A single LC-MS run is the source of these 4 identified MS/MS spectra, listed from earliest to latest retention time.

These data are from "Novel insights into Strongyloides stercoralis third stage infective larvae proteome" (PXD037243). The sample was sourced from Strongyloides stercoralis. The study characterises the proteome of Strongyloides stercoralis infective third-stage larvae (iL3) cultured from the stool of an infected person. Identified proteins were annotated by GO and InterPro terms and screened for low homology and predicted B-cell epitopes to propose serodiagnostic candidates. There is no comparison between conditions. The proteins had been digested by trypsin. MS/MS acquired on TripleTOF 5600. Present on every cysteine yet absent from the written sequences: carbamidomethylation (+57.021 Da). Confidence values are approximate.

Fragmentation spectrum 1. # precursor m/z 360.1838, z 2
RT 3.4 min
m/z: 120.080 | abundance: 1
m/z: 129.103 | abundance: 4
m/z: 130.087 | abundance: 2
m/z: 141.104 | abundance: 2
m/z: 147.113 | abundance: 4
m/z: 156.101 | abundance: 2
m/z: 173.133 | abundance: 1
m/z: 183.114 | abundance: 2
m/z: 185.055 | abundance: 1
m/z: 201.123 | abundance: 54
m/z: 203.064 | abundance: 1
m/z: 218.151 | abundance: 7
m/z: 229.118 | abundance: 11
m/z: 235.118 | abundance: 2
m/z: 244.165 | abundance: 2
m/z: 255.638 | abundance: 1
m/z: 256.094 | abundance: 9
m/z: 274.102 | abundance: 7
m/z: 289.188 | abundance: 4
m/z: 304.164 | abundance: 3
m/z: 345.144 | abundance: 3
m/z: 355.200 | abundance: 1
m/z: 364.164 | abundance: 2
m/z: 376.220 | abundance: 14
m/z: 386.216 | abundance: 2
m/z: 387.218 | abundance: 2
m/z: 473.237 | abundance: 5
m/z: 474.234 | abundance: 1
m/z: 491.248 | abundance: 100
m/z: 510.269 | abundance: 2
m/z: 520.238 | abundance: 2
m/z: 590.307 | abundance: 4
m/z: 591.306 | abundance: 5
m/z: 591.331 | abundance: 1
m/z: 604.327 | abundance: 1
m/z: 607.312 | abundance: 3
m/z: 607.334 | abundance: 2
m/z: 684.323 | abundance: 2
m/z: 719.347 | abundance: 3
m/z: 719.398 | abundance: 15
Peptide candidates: {"DIDSAAK": "very high, 99%"}
Ions assigned:
m/z: 120.080 | abundance: 1 | label: ?
m/z: 129.103 | abundance: 4 | label: y1-H2O
m/z: 130.087 | abundance: 2 | label: y1-NH3
m/z: 141.104 | abundance: 2 | label: ?
m/z: 147.113 | abundance: 4 | label: y1
m/z: 156.101 | abundance: 2 | label: ?
m/z: 173.133 | abundance: 1 | label: ?
m/z: 183.114 | abundance: 2 | label: ?
m/z: 185.055 | abundance: 1 | label: ?
m/z: 201.123 | abundance: 54 | label: a2
m/z: 203.064 | abundance: 1 | label: ?
m/z: 218.151 | abundance: 7 | label: y2
m/z: 229.118 | abundance: 11 | label: b2
m/z: 235.118 | abundance: 2 | label: ?
m/z: 244.165 | abundance: 2 | label: ?
m/z: 255.638 | abundance: 1 | label: ?
m/z: 256.094 | abundance: 9 | label: internal DSA-H2O
m/z: 274.102 | abundance: 7 | label: internal DSA
m/z: 289.188 | abundance: 4 | label: y3
m/z: 304.164 | abundance: 3 | label: ?
m/z: 345.144 | abundance: 3 | label: internal DSAA
m/z: 355.200 | abundance: 1 | label: ?
m/z: 364.164 | abundance: 2 | label: ?
m/z: 376.220 | abundance: 14 | label: y4
m/z: 386.216 | abundance: 2 | label: ?
m/z: 387.218 | abundance: 2 | label: ?
m/z: 473.237 | abundance: 5 | label: y5-H2O
m/z: 474.234 | abundance: 1 | label: ?
m/z: 491.248 | abundance: 100 | label: y5
m/z: 510.269 | abundance: 2 | label: ?
m/z: 520.238 | abundance: 2 | label: ?
m/z: 590.307 | abundance: 4 | label: ?
m/z: 591.306 | abundance: 5 | label: ?
m/z: 591.331 | abundance: 1 | label: ?
m/z: 604.327 | abundance: 1 | label: y6
m/z: 607.312 | abundance: 3 | label: ?
m/z: 607.334 | abundance: 2 | label: ?
m/z: 684.323 | abundance: 2 | label: ?
m/z: 719.347 | abundance: 3 | label: ?
m/z: 719.398 | abundance: 15 | label: ?

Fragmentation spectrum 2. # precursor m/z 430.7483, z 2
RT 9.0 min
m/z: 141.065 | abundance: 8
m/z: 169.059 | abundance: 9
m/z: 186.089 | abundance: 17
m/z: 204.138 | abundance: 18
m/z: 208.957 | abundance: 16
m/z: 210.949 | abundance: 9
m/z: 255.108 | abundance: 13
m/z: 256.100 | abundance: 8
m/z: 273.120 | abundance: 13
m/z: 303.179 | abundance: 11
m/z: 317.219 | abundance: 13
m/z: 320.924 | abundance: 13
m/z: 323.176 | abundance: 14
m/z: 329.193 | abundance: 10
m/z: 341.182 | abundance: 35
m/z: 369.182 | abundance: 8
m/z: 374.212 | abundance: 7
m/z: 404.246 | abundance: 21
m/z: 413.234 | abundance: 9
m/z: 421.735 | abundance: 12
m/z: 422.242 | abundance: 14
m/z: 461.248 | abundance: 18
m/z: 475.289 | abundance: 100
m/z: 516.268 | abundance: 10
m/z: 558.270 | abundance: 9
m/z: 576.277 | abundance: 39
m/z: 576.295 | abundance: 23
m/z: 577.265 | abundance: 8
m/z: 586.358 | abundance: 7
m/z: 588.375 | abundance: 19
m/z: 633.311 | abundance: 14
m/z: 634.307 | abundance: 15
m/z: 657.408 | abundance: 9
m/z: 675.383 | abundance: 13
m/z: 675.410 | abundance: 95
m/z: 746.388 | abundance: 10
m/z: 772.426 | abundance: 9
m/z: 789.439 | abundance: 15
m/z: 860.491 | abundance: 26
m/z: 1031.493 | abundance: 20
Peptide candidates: {"ANSLASLGK": "very high, 99%"}
Ions assigned:
m/z: 141.065 | abundance: 8 | label: ?
m/z: 169.059 | abundance: 9 | label: b2-NH3
m/z: 186.089 | abundance: 17 | label: b2
m/z: 204.138 | abundance: 18 | label: y2
m/z: 208.957 | abundance: 16 | label: ?
m/z: 210.949 | abundance: 9 | label: ?
m/z: 255.108 | abundance: 13 | label: b3-H2O
m/z: 256.100 | abundance: 8 | label: ?
m/z: 273.120 | abundance: 13 | label: b3
m/z: 303.179 | abundance: 11 | label: ?
m/z: 317.219 | abundance: 13 | label: y3
m/z: 320.924 | abundance: 13 | label: ?
m/z: 323.176 | abundance: 14 | label: ?
m/z: 329.193 | abundance: 10 | label: ?
m/z: 341.182 | abundance: 35 | label: ?
m/z: 369.182 | abundance: 8 | label: b4-NH3
m/z: 374.212 | abundance: 7 | label: ?
m/z: 404.246 | abundance: 21 | label: y4
m/z: 413.234 | abundance: 9 | label: ?
m/z: 421.735 | abundance: 12 | label: precursor-H2O^2+
m/z: 422.242 | abundance: 14 | label: ?
m/z: 461.248 | abundance: 18 | label: ?
m/z: 475.289 | abundance: 100 | label: y5
m/z: 516.268 | abundance: 10 | label: ?
m/z: 558.270 | abundance: 9 | label: ?
m/z: 576.277 | abundance: 39 | label: ?
m/z: 576.295 | abundance: 23 | label: ?
m/z: 577.265 | abundance: 8 | label: ?
m/z: 586.358 | abundance: 7 | label: ?
m/z: 588.375 | abundance: 19 | label: y6
m/z: 633.311 | abundance: 14 | label: ?
m/z: 634.307 | abundance: 15 | label: ?
m/z: 657.408 | abundance: 9 | label: ?
m/z: 675.383 | abundance: 13 | label: ?
m/z: 675.410 | abundance: 95 | label: y7
m/z: 746.388 | abundance: 10 | label: ?
m/z: 772.426 | abundance: 9 | label: y8-NH3
m/z: 789.439 | abundance: 15 | label: y8
m/z: 860.491 | abundance: 26 | label: precursor
m/z: 1031.493 | abundance: 20 | label: ?

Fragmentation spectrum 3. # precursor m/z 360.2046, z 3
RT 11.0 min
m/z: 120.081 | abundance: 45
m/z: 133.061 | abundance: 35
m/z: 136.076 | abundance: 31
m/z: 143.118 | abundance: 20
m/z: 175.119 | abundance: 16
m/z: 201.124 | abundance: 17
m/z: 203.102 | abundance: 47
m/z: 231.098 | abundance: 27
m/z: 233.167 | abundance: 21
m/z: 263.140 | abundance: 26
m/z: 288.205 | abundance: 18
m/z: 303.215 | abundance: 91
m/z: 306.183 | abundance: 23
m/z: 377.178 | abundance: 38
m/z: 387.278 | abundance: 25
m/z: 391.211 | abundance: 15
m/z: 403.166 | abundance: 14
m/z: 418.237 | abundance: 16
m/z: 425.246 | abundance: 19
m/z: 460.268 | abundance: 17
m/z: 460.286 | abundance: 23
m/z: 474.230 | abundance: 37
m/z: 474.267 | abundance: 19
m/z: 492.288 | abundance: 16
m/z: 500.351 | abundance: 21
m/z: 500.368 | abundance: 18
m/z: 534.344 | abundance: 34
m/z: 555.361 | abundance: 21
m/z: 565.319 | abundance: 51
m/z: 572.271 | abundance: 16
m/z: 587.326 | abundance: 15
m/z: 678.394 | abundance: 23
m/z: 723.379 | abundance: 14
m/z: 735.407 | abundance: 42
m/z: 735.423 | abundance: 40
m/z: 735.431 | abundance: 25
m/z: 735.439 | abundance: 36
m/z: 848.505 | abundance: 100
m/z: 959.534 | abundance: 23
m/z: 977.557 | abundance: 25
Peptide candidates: {"TEIGLFDKR": "very high, 99%"}
Ions assigned:
m/z: 120.081 | abundance: 45 | label: immonium F
m/z: 133.061 | abundance: 35 | label: ?
m/z: 136.076 | abundance: 31 | label: ?
m/z: 143.118 | abundance: 20 | label: ?
m/z: 175.119 | abundance: 16 | label: y1
m/z: 201.124 | abundance: 17 | label: ?
m/z: 203.102 | abundance: 47 | label: a2
m/z: 231.098 | abundance: 27 | label: b2
m/z: 233.167 | abundance: 21 | label: ?
m/z: 263.140 | abundance: 26 | label: ?
m/z: 288.205 | abundance: 18 | label: ?
m/z: 303.215 | abundance: 91 | label: y2
m/z: 306.183 | abundance: 23 | label: ?
m/z: 377.178 | abundance: 38 | label: ?
m/z: 387.278 | abundance: 25 | label: ?
m/z: 391.211 | abundance: 15 | label: ?
m/z: 403.166 | abundance: 14 | label: ?
m/z: 418.237 | abundance: 16 | label: y3
m/z: 425.246 | abundance: 19 | label: ?
m/z: 460.268 | abundance: 17 | label: ?
m/z: 460.286 | abundance: 23 | label: ?
m/z: 474.230 | abundance: 37 | label: ?
m/z: 474.267 | abundance: 19 | label: ?
m/z: 492.288 | abundance: 16 | label: ?
m/z: 500.351 | abundance: 21 | label: ?
m/z: 500.368 | abundance: 18 | label: ?
m/z: 534.344 | abundance: 34 | label: ?
m/z: 555.361 | abundance: 21 | label: ?
m/z: 565.319 | abundance: 51 | label: y4
m/z: 572.271 | abundance: 16 | label: ?
m/z: 587.326 | abundance: 15 | label: ?
m/z: 678.394 | abundance: 23 | label: y5
m/z: 723.379 | abundance: 14 | label: ?
m/z: 735.407 | abundance: 42 | label: y6
m/z: 735.423 | abundance: 40 | label: ?
m/z: 735.431 | abundance: 25 | label: ?
m/z: 735.439 | abundance: 36 | label: ?
m/z: 848.505 | abundance: 100 | label: y7
m/z: 959.534 | abundance: 23 | label: y8-H2O
m/z: 977.557 | abundance: 25 | label: y8

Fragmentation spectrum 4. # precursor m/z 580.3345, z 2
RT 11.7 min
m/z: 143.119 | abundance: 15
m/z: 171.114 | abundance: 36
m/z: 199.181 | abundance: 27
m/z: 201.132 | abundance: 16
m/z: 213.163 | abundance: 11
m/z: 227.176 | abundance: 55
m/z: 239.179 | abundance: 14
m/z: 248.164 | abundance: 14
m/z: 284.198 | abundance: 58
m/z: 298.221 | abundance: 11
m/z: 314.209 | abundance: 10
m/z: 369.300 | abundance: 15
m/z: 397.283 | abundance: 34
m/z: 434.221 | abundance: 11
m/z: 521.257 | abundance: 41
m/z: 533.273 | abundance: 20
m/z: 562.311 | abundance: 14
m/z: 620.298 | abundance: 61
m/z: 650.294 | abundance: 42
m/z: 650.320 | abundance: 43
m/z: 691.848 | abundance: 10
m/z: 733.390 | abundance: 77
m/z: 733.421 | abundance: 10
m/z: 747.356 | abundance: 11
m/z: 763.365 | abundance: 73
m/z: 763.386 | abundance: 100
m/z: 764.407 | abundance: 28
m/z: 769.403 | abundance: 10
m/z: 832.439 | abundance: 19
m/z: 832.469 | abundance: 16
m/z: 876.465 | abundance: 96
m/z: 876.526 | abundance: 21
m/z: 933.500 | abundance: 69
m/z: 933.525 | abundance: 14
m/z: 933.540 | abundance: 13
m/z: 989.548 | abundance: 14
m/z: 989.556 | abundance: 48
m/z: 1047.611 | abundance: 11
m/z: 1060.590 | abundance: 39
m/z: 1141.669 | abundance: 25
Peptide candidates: {"VALIIESGETK": "very high, 99%"}
Ions assigned:
m/z: 143.119 | abundance: 15 | label: a2
m/z: 171.114 | abundance: 36 | label: b2
m/z: 199.181 | abundance: 27 | label: ?
m/z: 201.132 | abundance: 16 | label: ?
m/z: 213.163 | abundance: 11 | label: ?
m/z: 227.176 | abundance: 55 | label: ?
m/z: 239.179 | abundance: 14 | label: ?
m/z: 248.164 | abundance: 14 | label: y2
m/z: 284.198 | abundance: 58 | label: b3
m/z: 298.221 | abundance: 11 | label: ?
m/z: 314.209 | abundance: 10 | label: ?
m/z: 369.300 | abundance: 15 | label: ?
m/z: 397.283 | abundance: 34 | label: b4
m/z: 434.221 | abundance: 11 | label: y4
m/z: 521.257 | abundance: 41 | label: y5
m/z: 533.273 | abundance: 20 | label: ?
m/z: 562.311 | abundance: 14 | label: ?
m/z: 620.298 | abundance: 61 | label: ?
m/z: 650.294 | abundance: 42 | label: y6
m/z: 650.320 | abundance: 43 | label: ?
m/z: 691.848 | abundance: 10 | label: ?
m/z: 733.390 | abundance: 77 | label: ?
m/z: 733.421 | abundance: 10 | label: ?
m/z: 747.356 | abundance: 11 | label: ?
m/z: 763.365 | abundance: 73 | label: ?
m/z: 763.386 | abundance: 100 | label: y7
m/z: 764.407 | abundance: 28 | label: ?
m/z: 769.403 | abundance: 10 | label: ?
m/z: 832.439 | abundance: 19 | label: ?
m/z: 832.469 | abundance: 16 | label: ?
m/z: 876.465 | abundance: 96 | label: y8
m/z: 876.526 | abundance: 21 | label: ?
m/z: 933.500 | abundance: 69 | label: ?
m/z: 933.525 | abundance: 14 | label: ?
m/z: 933.540 | abundance: 13 | label: ?
m/z: 989.548 | abundance: 14 | label: y9
m/z: 989.556 | abundance: 48 | label: ?
m/z: 1047.611 | abundance: 11 | label: ?
m/z: 1060.590 | abundance: 39 | label: y10
m/z: 1141.669 | abundance: 25 | label: ?